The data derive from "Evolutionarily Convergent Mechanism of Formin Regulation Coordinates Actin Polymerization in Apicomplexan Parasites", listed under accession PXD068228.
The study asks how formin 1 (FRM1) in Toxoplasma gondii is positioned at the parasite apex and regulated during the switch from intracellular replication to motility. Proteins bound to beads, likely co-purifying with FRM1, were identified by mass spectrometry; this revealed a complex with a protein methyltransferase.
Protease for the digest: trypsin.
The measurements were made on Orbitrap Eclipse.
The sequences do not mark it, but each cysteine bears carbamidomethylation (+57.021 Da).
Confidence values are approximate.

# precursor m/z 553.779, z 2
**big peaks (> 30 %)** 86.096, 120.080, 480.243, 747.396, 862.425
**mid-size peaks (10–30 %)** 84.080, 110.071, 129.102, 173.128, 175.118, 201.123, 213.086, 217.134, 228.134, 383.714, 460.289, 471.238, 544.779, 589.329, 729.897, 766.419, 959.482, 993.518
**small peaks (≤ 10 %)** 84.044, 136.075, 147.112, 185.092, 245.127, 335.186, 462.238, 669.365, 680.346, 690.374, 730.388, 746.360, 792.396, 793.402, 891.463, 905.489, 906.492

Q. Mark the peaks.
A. 480.243 [y9²⁺]; 862.425 [y8]; 747.396 [y7]; 86.096 [immonium L/I]; 120.080 [immonium F]; 959.482 [y9]; 471.238 [y9-H2O²⁺]; 175.118 [y1]; 213.086 [internal-PD]; 589.329 [y5]; 544.779 [precursor-H2O²⁺]; 217.134 [a2]; 460.289 [y4]; 690.374 [y6]; 245.127 [b2]; 84.044 [immonium E-H2O]; 185.092 [internal-PD-CO]

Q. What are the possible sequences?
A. FPDGTEATLR
Assignment confidence: 99%

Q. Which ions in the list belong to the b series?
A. b2.

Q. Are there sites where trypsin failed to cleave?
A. No site was missed.

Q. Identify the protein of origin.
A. Rhoptry neck protein RON8 (RON8, S8F1T4), residues 845 to 854.

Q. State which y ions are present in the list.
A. y1, y4, y5, y6, y7, y8 and y9.